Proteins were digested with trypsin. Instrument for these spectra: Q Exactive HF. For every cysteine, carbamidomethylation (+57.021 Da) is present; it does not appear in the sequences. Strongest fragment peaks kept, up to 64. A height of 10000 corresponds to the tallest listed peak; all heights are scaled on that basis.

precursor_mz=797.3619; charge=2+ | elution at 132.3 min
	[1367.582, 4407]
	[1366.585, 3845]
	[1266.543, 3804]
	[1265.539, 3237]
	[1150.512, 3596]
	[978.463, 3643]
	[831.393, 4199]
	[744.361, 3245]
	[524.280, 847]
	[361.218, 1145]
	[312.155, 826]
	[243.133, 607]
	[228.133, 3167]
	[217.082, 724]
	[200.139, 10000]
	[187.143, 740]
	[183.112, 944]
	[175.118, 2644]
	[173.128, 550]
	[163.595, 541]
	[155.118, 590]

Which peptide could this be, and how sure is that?
NLTDGDFSGYYSVR
Certainty: almost certain

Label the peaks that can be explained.
175.12 (y(1)+), 361.22 (y(3)+), 524.28 (y(4)+), 744.36 (y(6)+), 831.39 (y(7)+), 978.46 (y(8)+), 1150.51 (y(10)+), 1265.54 (y(11)+), 1366.59 (y(12)+), 228.13 (b(2)+), 312.16 (b(3)-NH3+), 200.14 (a(2)+), 217.08 (int(TD)), 1266.54 (y(11)+ isotope), 1367.58 (y(12)+ isotope)

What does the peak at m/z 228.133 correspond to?
m/z 228.133 is identified as b(2)+, representing the first 2 residues (NL), charge 1+.

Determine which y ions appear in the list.
y1, y3, y4, y6, y7, y8, y10, y11 and y12.

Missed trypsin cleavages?
Count: 0.